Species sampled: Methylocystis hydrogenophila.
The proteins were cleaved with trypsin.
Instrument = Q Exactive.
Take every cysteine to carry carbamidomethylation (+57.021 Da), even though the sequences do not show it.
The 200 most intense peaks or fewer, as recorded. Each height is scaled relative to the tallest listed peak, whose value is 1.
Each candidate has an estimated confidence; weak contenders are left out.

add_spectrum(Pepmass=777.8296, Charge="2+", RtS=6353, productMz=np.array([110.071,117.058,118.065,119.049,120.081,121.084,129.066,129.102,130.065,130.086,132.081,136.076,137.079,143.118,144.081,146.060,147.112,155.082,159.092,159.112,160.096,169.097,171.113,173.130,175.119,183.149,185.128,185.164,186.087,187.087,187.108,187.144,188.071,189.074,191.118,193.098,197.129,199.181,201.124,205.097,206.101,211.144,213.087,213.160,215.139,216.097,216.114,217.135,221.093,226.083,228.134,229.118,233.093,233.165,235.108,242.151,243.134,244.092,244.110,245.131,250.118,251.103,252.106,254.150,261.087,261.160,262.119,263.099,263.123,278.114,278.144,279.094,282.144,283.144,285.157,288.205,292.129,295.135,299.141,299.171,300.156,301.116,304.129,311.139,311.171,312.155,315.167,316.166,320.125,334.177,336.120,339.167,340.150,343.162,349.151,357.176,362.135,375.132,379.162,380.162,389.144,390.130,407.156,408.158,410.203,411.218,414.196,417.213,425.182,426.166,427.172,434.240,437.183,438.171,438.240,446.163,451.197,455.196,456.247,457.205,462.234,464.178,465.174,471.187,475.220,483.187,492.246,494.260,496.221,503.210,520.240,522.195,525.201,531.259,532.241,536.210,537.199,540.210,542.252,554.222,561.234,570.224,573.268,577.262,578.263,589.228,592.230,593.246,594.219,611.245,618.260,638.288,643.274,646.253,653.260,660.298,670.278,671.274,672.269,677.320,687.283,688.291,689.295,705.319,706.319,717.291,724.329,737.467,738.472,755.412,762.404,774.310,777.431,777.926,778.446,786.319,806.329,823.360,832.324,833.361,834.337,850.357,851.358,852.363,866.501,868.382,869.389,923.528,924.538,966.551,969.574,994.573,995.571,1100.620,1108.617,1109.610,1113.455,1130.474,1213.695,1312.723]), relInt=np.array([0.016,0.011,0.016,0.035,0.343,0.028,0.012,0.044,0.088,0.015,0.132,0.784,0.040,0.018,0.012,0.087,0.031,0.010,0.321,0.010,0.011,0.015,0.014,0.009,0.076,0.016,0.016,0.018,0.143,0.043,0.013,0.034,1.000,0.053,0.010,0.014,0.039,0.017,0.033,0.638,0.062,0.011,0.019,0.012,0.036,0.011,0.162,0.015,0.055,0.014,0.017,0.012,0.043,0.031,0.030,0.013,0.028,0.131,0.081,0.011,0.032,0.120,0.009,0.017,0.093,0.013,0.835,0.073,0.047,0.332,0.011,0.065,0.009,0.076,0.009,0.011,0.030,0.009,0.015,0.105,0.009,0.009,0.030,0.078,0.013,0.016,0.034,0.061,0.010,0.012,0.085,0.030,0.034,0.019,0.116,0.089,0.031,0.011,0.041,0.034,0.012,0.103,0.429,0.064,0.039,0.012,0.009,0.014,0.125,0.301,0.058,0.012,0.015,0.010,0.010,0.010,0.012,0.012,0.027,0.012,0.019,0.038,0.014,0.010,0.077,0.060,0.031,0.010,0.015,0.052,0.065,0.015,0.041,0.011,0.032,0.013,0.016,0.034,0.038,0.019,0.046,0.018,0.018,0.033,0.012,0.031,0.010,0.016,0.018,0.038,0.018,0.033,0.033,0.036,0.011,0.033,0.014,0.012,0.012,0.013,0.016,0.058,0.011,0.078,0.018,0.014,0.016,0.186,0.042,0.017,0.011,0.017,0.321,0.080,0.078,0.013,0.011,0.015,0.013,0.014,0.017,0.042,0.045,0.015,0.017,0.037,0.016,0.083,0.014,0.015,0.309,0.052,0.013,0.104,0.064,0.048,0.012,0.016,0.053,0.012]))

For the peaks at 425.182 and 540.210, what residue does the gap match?
Delta = 115.028; match: aspartate (D) (residue mass 115.027).

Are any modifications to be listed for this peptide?
No modifications to list.

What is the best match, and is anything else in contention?
#1 YNEIGQYFDYGW [near certain, 99%]

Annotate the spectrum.
120.081 (immonium F), 121.084 (immonium F M+1), 136.076 (immonium Y), 137.079 (immonium Y M+1), 143.118 (int. IG-CO), 159.092 (immonium W), 160.096 (immonium W M+1), 171.113 (int. IG), 186.087 (int. GQ), 187.087 (y1-H2O), 193.098 (int. YG-CO), 205.097 (y1), 206.101 (y1 M+1), 215.139 (int. EI-CO), 216.097 (int. NE-CO), 221.093 (int. YG), 226.083 (int. NE-H2O), 243.134 (int. EI), 244.092 (int. NE), 244.110 (y2-H2O), 250.118 (a2), 261.087 (b2-NH3), 262.119 (y2), 263.123 (y2 M+1), 278.114 (b2), 282.144 (int. EIG-H2O), 283.144 (int. YF-CO), 292.129 (int. QY), 299.171 (int. IGQ), 300.156 (int. EIG), 311.139 (int. YF), 336.120 (int. DYG), 339.167 (int. NEI-H2O), 349.151 (int. GQY), 357.176 (int. NEI), 379.162 (a3), 389.144 (b3-H2O), 390.130 (b3-NH3), 407.156 (b3), 408.158 (b3 M+1), 414.196 (int. NEIG), 425.182 (y3), 426.166 (int. YFD), 427.172 (int. YFD M+1), 462.234 (int. IGQY), 483.187 (int. FDYG), 492.246 (a4), 496.221 (int. GQYF), 503.210 (b4-NH3), 520.240 (b4), 522.195 (y4-H2O), 540.210 (y4), 554.222 (int. QYFD), 577.262 (b5), 578.263 (b5 M+1), 589.228 (int. YFDY), 687.283 (y5), 688.291 (b6-NH3), 689.295 (b6-NH3 M+1), 705.319 (b6), 706.319 (b6 M+1), 832.324 (y6-H2O), 851.358 (b7-NH3), 852.363 (b7-NH3 M+1), 868.382 (b7), 869.389 (b7 M+1), 1113.455 (b9-NH3), 1130.474 (b9)

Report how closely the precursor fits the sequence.
The computed m/z is 777.8304; the error is therefore -1.1 ppm.

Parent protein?
Cellulose-binding protein (F7D13_13905, A0ABX6EMA8, Methylocystis rosea), residues 98 to 109; the same sequence is also encoded elsewhere (other genes: 1).

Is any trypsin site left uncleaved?
No, none.

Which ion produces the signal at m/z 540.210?
At m/z 540.210 the ion is y4, which denotes the last 4 residues (DYGW), charge 1+.